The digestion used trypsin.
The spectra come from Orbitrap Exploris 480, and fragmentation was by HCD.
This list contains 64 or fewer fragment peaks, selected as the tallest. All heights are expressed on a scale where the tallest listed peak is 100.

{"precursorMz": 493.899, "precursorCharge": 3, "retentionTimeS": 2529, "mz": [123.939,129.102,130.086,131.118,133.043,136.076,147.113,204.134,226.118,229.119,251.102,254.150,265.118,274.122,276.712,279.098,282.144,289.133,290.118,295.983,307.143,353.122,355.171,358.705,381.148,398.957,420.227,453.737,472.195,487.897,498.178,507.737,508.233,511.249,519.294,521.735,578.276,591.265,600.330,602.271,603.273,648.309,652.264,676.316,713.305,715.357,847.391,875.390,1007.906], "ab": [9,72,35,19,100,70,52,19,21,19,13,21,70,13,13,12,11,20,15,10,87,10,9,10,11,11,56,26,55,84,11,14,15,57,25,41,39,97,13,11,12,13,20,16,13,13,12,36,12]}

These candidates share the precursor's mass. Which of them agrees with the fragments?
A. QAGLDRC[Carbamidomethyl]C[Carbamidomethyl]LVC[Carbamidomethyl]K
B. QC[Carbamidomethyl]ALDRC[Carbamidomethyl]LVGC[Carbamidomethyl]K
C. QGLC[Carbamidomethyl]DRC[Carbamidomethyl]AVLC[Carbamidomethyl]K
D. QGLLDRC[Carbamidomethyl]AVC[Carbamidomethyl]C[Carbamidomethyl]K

The peptide is QGLC[Carbamidomethyl]DRC[Carbamidomethyl]AVLC[Carbamidomethyl]K (C). b and y ions that find a matching peak: 4 for A, 3 for B, 8 for C and 4 for D.

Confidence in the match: confident, 99%
Peak annotations: {"y1-H2O": 129.10, "y1-NH3": 130.09, "immonium C(cam)": 133.04, "y1": 147.11, "int(LC[Carbamidomethyl])": 274.12, "b3-NH3": 282.14, "y2-H2O": 289.13, "y2-NH3": 290.12, "y2": 307.14, "y3": 420.23, "y7++": 453.74, "b8-H2O++": 472.20, "p-H2O+++": 487.90, "y8++": 511.25, "y4": 519.29, "b9-H2O++": 521.74, "b10-H2O++": 578.28, "y9++": 591.27, "y11++": 676.32, "b6-NH3": 713.31}